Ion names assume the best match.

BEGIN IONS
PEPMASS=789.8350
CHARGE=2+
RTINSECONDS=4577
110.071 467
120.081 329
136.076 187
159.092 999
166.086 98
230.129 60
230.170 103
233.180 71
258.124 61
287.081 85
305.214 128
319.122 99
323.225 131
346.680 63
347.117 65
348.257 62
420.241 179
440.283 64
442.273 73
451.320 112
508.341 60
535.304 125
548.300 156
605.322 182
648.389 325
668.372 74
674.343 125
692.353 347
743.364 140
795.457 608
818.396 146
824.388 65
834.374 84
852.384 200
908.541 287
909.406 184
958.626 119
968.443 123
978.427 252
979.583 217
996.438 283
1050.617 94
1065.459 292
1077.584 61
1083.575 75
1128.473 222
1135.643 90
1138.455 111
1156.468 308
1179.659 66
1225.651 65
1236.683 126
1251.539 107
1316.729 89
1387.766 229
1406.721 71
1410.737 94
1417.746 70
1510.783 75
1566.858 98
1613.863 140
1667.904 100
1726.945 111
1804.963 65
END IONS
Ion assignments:
ion	m/z
y1 +F	166.086
b1 +(+304.21)-D	420.241
b2 +Q	548.300
b3 +G	605.322
b4 +S	692.353
b5 +C(+57.02)	852.384
b6 +G	909.406
b7 +S	996.438
b8 +C(+57.02)	1156.468
b4-H2O	674.343
b5-H2O	834.374
b7-H2O	978.427
b8-H2O	1138.455
a5	824.388
a7	968.443
a8	1128.473
Imm-F	120.081
Imm-W	159.092
cleaved tag	305.214
Best hit: (+304.21)-DQGSC(+57.02)GSC(+57.02)WAF [0.99]
PTMs: a TMTpro tag on the N-terminus, carbamidomethylation on C5 and carbamidomethylation on C8; Elemental formula: C60[13C]7H96N16[15N]2O22S2; Error: -0.6 ppm; Share of listed intensity explained: 42%; Cleavages seen: 9 of 10; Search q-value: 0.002

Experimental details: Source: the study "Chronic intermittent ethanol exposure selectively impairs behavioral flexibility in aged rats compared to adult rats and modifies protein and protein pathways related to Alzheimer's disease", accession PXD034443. Derived from Rattus norvegicus. The sample: material: hippocampus; time: aged (70 weeks old at start); tmt mix: ethanol gavage and water gavage rats; fraction: 18. Digested with trypsin. Recorded on Q Exactive HF.